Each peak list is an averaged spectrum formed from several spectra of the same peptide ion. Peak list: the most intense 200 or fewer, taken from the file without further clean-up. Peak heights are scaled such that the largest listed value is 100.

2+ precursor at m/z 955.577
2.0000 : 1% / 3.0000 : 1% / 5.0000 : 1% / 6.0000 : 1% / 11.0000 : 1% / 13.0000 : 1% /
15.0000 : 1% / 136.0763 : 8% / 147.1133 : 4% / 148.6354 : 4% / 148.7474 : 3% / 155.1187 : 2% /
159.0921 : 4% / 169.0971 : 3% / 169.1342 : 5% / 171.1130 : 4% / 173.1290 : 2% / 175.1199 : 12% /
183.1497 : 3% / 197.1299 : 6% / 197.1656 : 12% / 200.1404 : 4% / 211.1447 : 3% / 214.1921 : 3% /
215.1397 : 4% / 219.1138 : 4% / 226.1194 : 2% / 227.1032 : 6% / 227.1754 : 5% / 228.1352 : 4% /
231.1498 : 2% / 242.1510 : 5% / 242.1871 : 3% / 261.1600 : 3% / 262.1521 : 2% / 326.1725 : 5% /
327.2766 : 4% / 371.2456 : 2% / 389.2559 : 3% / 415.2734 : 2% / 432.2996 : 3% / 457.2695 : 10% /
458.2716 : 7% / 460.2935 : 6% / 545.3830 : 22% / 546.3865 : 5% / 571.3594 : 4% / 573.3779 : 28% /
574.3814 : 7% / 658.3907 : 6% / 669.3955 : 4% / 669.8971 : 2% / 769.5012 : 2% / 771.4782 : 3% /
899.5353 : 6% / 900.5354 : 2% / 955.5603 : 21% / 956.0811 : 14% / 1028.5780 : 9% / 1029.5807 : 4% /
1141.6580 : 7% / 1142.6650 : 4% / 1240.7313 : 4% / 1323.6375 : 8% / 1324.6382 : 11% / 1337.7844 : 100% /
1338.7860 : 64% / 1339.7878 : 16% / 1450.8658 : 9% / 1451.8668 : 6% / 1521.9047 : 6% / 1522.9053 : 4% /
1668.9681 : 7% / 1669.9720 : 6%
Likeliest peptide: KIFALPVIEQISPVLSR, probability 99%
Mods: none
Monoisotopic mass: 1909.1401 Da
Intensity explained: 72%
Peak labels: 175.1199 y1, 262.1521 y2, 571.3594 y5, 658.3907 y6, 771.4782 y7, 899.5353 y8, 1028.5780 y9, 1141.6580 y10, 1240.7313 y11, 1337.7844 y12, 669.3955 y12^2, 1450.8658 y13, 1521.9047 y14, 1668.9681 y15, 242.1871 b2, 389.2559 b3, 460.2935 b4, 573.3779 b5, 769.5012 b7, 371.2456 b3-H2O, 214.1921 a2, 432.2996 a4, 545.3830 a5, 169.1342 internal PV-CO, 183.1497 internal LP-CO, 197.1299 internal PV, 211.1447 internal LP, 219.1138 internal FA, 242.1510 internal QI, 261.1600 internal IF, 546.3865 a5 M+1, 574.3814 b5 M+1, 669.8971 y12^2 M+1, 900.5354 y8 M+1, 1029.5807 y9 M+1, 1142.6650 y10 M+1, 1338.7860 y12 M+1, 1339.7878 y12 M+2, 1451.8668 y13 M+1, 1522.9053 y14 M+1, 1669.9720 y15 M+1

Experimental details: The origin of the sample is Escherichia coli. Frag. method: HCD.